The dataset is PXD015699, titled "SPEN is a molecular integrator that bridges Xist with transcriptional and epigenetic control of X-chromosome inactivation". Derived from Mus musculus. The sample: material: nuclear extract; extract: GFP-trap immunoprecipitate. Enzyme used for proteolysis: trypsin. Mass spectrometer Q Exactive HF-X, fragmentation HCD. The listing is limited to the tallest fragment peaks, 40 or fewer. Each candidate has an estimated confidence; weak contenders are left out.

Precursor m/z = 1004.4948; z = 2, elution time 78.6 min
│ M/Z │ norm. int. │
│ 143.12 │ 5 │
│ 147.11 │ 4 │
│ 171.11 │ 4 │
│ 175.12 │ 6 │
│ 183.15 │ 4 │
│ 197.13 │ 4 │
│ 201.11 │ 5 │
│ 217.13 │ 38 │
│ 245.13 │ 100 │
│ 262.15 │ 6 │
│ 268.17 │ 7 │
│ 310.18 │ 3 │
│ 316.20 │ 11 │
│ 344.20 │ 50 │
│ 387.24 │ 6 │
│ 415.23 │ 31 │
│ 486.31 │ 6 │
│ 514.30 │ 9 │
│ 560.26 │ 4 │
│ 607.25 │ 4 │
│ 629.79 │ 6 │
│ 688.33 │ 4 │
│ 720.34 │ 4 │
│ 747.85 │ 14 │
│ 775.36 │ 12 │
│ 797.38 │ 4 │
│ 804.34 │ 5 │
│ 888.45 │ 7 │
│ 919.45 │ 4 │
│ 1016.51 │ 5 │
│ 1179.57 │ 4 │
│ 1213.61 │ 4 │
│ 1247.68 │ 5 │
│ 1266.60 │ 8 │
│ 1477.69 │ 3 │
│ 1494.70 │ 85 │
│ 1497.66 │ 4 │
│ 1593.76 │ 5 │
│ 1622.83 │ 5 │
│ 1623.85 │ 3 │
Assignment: AVPFVPMSYQLSQSYYK
How sure: firm, 99%
Next best: none
Monoisotopic mass: 2006.9812 Da
Precursor mass error: -3.1 ppm
Share of listed intensity explained: 86%
Backbone bonds with an ion: 12 of 16
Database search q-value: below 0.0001
Protein's organism: Mus musculus
Observed mass: 2006.975 Da
Stretches of unproven order: A1-V2, P6-M7, Q13-Y15
Fragment assignments:
m/z 245.13: int PF
m/z 1494.70: y12
m/z 344.20: int VPF
m/z 217.13: int PF-CO
m/z 415.23: b4
m/z 747.85: y12²⁺
m/z 775.36: y6
m/z 514.30: b5
m/z 1266.60: y10
m/z 268.17: b3
m/z 888.45: y7
m/z 387.24: a4
m/z 486.31: a5
m/z 1593.76: y13
m/z 143.12: a2
m/z 1016.51: y8
m/z 797.38: y13²⁺
m/z 1179.57: y9
m/z 720.34: int PMSYQL
m/z 147.11: y1
m/z 919.45: y15²⁺
m/z 171.11: b2
m/z 607.25: int PMSYQ
m/z 197.13: int VP
m/z 688.33: y5
m/z 310.18: y2